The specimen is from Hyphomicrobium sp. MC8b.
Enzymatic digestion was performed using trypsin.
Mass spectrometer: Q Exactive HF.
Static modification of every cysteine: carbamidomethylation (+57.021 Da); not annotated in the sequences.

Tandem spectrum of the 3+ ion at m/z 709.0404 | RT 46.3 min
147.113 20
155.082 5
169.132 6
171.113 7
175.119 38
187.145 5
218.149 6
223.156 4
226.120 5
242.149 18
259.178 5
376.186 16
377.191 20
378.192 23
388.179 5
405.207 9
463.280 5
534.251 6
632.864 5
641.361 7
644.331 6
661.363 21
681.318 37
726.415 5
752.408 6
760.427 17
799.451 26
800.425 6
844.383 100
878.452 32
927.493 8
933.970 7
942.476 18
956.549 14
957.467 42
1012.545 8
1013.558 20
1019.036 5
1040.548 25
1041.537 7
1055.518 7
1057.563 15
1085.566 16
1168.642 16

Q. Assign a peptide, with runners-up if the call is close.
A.
1. AGLQSLREGQKIYFETER, 99%

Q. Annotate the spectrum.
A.
ion	m/z
internal GL	171.113
y1	175.119
b3	242.149
y3-NH3	388.179
y3	405.207
y4	534.251
b12 2+	641.361
y5	681.318
y6	844.383
y14 2+	878.452
y15-NH3 2+	933.970
y15 2+	942.476
y7	957.467
a10	1012.545
b10	1040.548
y8	1085.566
b11	1168.642

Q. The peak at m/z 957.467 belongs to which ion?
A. That peak, m/z 957.467, is y7: the last 7 residues (IYFETER), charge 1+.

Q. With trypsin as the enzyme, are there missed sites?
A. 2: after R7 and K11.